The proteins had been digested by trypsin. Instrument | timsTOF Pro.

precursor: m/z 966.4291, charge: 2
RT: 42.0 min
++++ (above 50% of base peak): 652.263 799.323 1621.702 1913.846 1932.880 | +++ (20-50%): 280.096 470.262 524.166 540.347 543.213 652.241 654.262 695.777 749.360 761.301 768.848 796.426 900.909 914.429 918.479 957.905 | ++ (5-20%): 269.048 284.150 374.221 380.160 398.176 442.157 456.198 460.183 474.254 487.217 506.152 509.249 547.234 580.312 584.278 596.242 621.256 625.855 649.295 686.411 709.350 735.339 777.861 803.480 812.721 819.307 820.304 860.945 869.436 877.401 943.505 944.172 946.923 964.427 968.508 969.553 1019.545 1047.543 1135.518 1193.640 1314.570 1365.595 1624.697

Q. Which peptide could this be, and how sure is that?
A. FYSYGDSSLLFKDETC[Carbamidomethyl], probability 0.90

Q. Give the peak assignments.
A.
280.096	y2
524.166	y4
652.263	y5
799.323	y6
1314.570	y11
1621.702	y14
398.176	b3
820.304	b7
877.401	b15++
506.152	y4-H2O
649.295	y11-NH3++
380.160	b3-H2O
543.213	b4-H2O
957.905	parent-NH3++